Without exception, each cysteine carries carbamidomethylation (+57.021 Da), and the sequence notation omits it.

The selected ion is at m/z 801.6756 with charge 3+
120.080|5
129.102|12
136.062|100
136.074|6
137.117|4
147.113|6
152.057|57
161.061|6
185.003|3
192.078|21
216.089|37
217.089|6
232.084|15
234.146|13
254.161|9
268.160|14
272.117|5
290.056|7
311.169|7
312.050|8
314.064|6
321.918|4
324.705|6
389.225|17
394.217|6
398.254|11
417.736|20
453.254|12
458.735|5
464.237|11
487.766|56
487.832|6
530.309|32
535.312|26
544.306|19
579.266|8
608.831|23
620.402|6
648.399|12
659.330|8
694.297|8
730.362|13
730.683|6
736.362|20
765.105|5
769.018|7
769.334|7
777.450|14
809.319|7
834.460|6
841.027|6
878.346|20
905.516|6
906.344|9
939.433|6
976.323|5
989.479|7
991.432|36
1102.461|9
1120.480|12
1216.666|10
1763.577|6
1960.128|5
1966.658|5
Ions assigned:
* 147.11 = y1
* 234.15 = y2
* 464.24 = y4
* 579.27 = y5
* 694.30 = y6
* 809.32 = y7
* 976.32 = y8
* 398.25 = b3
* 535.31 = b4
* 268.16 = b4^2+
* 648.40 = b5
* 324.71 = b5^2+
* 777.45 = b6
* 389.23 = b6^2+
* 834.46 = b7
* 417.74 = b7^2+
* 453.25 = b8^2+
* 129.10 = y1-18
* 991.43 = y9-98
* 1120.48 = y10-98
* 487.77 = b9-98^2+
* 544.31 = b10-98^2+
* 1216.67 = b11-98
* 608.83 = b11-98^2+
* 620.40 = a5
* 769.02 = prec-98^3+
Best candidate: RQLHLEGAS(+79.97)LELS(+79.97)DDDTESK (99%)
PTMs: phosphorylation on S9 and phosphorylation on S13
Chemical formula: C92H153N27O44P2
Theoretical neutral mass: 2402.0040 Da
Error: +0.4 ppm
Matched intensity: 44%
Backbone bonds with an ion: 13 of 19
Protein match: Myosin-10 (MYH10, P35580)
Residues: 1944-1963
Species: Homo sapiens
Observed mass: 2402.005 Da

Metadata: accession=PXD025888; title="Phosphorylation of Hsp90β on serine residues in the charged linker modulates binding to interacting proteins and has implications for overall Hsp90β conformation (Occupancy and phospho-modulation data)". The analysed material came from Homo sapiens. Mass spectrometer used: Orbitrap Fusion.